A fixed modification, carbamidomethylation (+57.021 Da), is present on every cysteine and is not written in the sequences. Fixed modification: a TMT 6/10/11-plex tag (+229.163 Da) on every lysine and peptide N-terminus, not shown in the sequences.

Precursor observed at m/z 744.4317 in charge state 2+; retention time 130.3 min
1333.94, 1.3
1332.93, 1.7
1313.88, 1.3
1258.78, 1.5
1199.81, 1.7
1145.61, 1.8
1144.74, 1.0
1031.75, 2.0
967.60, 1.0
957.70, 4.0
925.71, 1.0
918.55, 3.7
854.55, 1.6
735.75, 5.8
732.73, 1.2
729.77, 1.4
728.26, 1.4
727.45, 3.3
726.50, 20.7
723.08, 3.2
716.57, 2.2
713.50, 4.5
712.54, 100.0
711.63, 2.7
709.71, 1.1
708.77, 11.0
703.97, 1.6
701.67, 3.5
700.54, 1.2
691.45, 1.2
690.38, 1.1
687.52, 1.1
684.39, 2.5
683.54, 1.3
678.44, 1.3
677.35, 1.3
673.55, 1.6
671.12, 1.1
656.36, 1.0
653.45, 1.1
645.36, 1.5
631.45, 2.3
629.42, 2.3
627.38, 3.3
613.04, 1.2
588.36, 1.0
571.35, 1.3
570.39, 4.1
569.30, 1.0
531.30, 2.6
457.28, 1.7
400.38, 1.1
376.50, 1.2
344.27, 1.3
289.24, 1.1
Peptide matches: {"NLLGLGQQM[+15.9949]LR": "very likely"}
PTMs: oxidation on M9
Chemical formula: C61[13C]4H115N18[15N]O18S
Calculated mass: 1486.8493 Da
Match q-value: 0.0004
Organism: Mus musculus
Assignments: 918.55 = y8, 1031.75 = y9, 570.39 = b3, 627.38 = b4, 712.54 = a5, 571.35 = b3 13C

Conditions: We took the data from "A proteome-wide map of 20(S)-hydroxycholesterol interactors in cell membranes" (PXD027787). Taxon: Mus musculus. The sample: strain: NIH3T3; material: cell lysate; extract: biotinylated 20(S)-hydroxycholesterol probe pulldown; method: TMT10plex labelling, real-time search. Protease used: trypsin. For these spectra the fragmentation method was CID. Fragment masses are of low resolution, good to about 0.5 m/z.